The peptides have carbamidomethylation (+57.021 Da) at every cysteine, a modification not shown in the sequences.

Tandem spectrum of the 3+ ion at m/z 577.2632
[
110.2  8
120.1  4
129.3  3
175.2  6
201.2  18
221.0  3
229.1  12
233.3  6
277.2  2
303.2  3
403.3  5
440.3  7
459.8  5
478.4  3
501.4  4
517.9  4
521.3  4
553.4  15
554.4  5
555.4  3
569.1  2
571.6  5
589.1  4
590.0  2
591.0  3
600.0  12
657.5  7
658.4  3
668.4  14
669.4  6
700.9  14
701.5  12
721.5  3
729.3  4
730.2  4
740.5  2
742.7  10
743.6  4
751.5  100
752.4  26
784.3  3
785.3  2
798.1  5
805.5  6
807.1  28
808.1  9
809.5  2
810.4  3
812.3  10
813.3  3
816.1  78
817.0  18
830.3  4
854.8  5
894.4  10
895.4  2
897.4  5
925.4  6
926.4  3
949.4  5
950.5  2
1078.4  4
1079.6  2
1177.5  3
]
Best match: VETSDEEIHDLHQR + a sodium ion in place of a proton (+21.982 Da) (site open)
Chance of being right: 0.90
Neutral mass: 1728.768 Da
Identified fragments:
imm(H) 110.2
y1+ 175.2
a2+ 201.2
b2+ 229.1
y4++ 277.2
y2+ 303.2
y6++ 403.3
y3+ 440.3
y7++ 459.8
y4+ 553.4
y10++ 657.5
y5+ 668.4
y5+ isotope 669.4
y11++ 700.9
y12-H2O++ 742.7
y12++ 751.5
y6+ 805.5
y13-H2O++ 807.1
b7+ 812.3
b7+ isotope 813.3
y13++ 816.1
b8+ 925.4
b8+ isotope 926.4
b10+ 1177.5

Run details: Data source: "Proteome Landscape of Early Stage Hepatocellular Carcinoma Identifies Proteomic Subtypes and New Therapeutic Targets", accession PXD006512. The biological material was derived from Homo sapiens. Protease used: trypsin. The instrument was Orbitrap Fusion, and the fragmentation method was HCD. The fragment scans are low resolution (about ±0.5 m/z).